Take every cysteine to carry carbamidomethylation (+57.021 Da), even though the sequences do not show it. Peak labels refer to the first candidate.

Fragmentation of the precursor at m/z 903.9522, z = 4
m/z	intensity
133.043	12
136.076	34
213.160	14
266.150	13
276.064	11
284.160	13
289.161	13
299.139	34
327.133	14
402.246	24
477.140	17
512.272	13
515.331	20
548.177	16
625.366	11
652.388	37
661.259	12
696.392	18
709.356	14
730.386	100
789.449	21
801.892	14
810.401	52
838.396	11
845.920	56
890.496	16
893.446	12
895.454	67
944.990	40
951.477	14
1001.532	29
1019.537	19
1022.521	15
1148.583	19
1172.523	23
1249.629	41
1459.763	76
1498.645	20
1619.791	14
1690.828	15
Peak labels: y12 2+ at 730.386, y12 at 1459.763, y15 2+ at 895.454, y14 2+ at 845.920, y13 2+ at 810.401, y10 at 1249.629, y16 2+ at 944.990, y5 at 652.388, Imm-Y at 136.076, a2 at 299.139, y17 2+ at 1001.532, y3 at 402.246, y6 at 789.449, b13 at 1498.645, y4 at 515.331, y9 at 1148.583, y8 at 1019.537, int SNCD at 477.140, y7 at 890.496, y14 at 1690.828, b9 at 1022.521, b2 at 327.133, y13 at 1619.791, int LV at 213.160, b6 at 709.356, b8 at 951.477, y13-NH3 2+ at 801.892, y2 at 289.161, int PSVVE at 512.272, int PSV-H2O at 266.150, int PSV at 284.160, Imm-C(cam) at 133.043, int CD at 276.064, b7 at 838.396
Plausible peptides:
1) YYPSVVELASNCDILVVACPLTEETHHIINR (0.99)
Elemental formula: C159H250N42O50S2; Theoretical neutral mass: 3611.7752 Da; Explained intensity: 91%; Cleavages seen: 21 of 30; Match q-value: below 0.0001; Protein match: glyoxylate reductase (NADP(+)) (KK1_000365, A0A151SH67); Observed mass: 3611.780 Da; Stretches of unproven order: P3-V6, S10-D13, P20-L21, N30-R31

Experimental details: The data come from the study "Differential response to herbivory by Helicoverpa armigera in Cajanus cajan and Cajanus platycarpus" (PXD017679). This sample is of Cajanus cajan origin. Recorded for this sample: material: leaf. The sample was digested using trypsin. The instrument used was Q Exactive HF.